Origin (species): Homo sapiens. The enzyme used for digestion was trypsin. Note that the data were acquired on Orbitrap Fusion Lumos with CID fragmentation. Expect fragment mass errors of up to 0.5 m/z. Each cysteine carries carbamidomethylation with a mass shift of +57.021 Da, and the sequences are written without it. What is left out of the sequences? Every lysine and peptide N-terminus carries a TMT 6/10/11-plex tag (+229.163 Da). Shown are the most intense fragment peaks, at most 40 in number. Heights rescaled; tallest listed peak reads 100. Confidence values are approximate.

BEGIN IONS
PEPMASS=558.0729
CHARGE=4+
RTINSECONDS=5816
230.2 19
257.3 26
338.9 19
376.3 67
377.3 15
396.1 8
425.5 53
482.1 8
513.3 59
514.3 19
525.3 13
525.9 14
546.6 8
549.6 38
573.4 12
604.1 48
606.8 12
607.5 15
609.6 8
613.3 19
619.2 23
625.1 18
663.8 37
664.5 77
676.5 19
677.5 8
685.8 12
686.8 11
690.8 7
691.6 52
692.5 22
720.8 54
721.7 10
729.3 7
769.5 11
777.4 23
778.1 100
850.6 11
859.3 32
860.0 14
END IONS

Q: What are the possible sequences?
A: {"KFDLSYNLNYHK": "99%"}

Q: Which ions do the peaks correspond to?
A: {"257.3": "y2^2", "338.9": "y3^2", "376.3": "y1", "377.3": "y1 iso1", "396.1": "y4^2", "425.5": "b3^2", "482.1": "b4^2", "513.3": "y2", "514.3": "y2 iso1", "525.3": "b5^2", "606.8": "b6^2", "663.8": "b7^2", "676.5": "y3", "677.5": "y3 iso1", "690.8": "y9^2", "720.8": "b8^2", "777.4": "b9^2", "859.3": "b10^2"}

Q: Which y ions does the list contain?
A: y1, y2, y3, y4 and y9.

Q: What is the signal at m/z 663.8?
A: That's b7^2 at m/z 663.8, in other words the first 7 residues (KFDLSYN), charge 2+.

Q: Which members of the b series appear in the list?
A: b3, b4, b5, b6, b7, b8, b9 and b10.

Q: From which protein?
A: Mitofusin-1 (MFN1, Q8IWA4), residues 500 to 511.